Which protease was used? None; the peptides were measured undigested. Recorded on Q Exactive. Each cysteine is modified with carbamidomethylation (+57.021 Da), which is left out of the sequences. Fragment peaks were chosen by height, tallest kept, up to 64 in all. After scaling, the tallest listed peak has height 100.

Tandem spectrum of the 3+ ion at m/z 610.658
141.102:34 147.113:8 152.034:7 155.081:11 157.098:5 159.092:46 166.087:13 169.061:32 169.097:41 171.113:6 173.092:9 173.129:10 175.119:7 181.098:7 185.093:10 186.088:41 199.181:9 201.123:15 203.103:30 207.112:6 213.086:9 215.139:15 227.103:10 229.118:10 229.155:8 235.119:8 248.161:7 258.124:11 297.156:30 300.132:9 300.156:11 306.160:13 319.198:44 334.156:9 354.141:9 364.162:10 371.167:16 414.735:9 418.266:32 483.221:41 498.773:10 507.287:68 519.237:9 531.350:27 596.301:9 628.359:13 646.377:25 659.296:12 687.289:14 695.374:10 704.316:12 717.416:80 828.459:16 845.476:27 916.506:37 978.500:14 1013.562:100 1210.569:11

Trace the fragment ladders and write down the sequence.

With m/z 610.658 and charge 3+, the precursor has a neutral mass of 1828.952 Da.

The y series goes from the C-terminus, and its starting value is water plus a proton (19.018):
y1 147.113: +128.095 = K
y2 248.161: +101.048 = T
y3 319.198: +71.037 = A
y4 418.266: +99.068 = V
y5 531.350: +113.084 = L/I
y6 646.377: +115.027 = D
y7 717.416: +71.039 = A
y8 845.476: +128.060 = Q
y9 916.506: +71.030 = A
y10 1013.562: +97.056 = P
Delta mass, final y ion to intact peptide (MH+): 816.40 = a stretch that the mass alone does not identify

From the N-terminus, the b series, with one proton (1.007) as its origin:
b2 186.088: +185.081 = perhaps A + N, or G + Q (order unknown)
b3 300.132: +114.044 = N
b4 371.167: +71.035 = A
b6 704.316: +333.149 = perhaps F + W (order unknown)

From b 704.316, y 1013.562 and the neutral mass: 113.09 = L/I

These steps get as far as {185.081}NA{333.149}LPAQADLVATK, leaving the gaps open. Each L may be isoleucine.

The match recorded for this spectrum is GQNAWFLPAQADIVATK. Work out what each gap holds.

185.081 = GQ (calculated 185.080)
333.149 = WF (calculated 333.148)
The whole peptide comes to 1828.947 Da, against 1828.952 measured.

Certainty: very strong
Fragment annotation: 147.113 -> y1 +K; 248.161 -> y2 +T; 319.198 -> y3 +A; 418.266 -> y4 +V; 531.350 -> y5 +I; 646.377 -> y6 +D; 717.416 -> y7 +A; 845.476 -> y8 +Q; 916.506 -> y9 +A; 1013.562 -> y10 +P; 507.287 -> y10(2+); 186.088 -> b2 +GQ; 300.132 -> b3 +N; 371.167 -> b4 +A; 704.316 -> b6 +WF; 201.123 -> y4-NH3(2+); 498.773 -> y10-NH3(2+); 169.061 -> b2-NH3; 354.141 -> b4-NH3; 687.289 -> b6-NH3; 141.102 -> int PA-CO; 155.081 -> int AT-H2O; 169.097 -> int PA; 171.113 -> int VA; 173.092 -> int AT; 229.118 -> int DI; 258.124 -> int AW; 297.156 -> int PAQ; 300.156 -> int ADI; 306.160 -> int WF-CO; 334.156 -> int WF; 483.221 -> int PAQAD; 519.237 -> int NAWF; 596.301 -> int PAQADI; 159.092 -> immonium W